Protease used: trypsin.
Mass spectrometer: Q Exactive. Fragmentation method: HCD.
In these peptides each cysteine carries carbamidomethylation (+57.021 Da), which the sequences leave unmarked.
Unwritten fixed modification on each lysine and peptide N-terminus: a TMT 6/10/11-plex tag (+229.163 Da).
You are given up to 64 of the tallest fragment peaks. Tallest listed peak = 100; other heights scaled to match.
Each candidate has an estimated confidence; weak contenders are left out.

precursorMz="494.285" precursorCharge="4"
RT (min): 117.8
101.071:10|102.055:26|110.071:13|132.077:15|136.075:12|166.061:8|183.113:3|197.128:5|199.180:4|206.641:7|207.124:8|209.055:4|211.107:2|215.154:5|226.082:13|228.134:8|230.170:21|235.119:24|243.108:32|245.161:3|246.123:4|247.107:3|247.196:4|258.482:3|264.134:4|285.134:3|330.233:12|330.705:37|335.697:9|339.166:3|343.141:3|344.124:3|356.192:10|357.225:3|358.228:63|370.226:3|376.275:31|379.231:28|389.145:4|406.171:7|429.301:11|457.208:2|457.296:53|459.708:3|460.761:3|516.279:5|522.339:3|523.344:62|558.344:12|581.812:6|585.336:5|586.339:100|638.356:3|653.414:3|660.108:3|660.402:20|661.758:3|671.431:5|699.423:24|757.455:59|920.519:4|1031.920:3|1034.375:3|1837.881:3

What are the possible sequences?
{"QVEILNQYPHFK": "99%"}

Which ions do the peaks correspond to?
{"imm. Q": 101.071, "imm. E": 102.055, "imm. H": 110.071, "imm. Y": 136.075, "int(PH-CO)": 207.124, "int(LN)": 228.134, "intact tag": 230.170, "int(PH)": 235.119, "int(NQ)": 243.108, "int(HF)": 285.134, "a1": 330.233, "y3++": 330.705, "int(LNQ)": 356.192, "b1": 358.228, "y1": 376.275, "y4++": 379.231, "int(NQY)": 406.171, "a2": 429.301, "b2": 457.296, "y5++": 460.761, "y6-NH3++": 516.279, "y2": 523.344, "a3": 558.344, "y7++": 581.812, "b3": 586.339, "y8++": 638.356, "y3": 660.402, "a4": 671.431, "b4": 699.423, "y4": 757.455, "y5": 920.519}

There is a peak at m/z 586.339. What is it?
The signal at m/z 586.339 corresponds to b3, namely the first 3 residues (QVE), charge 1+.

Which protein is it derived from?
Epoxide hydrolase 1 (Ephx1, Q9D379), residues 106 to 117.

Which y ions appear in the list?
y1, y2, y3, y4, y5, y7 and y8.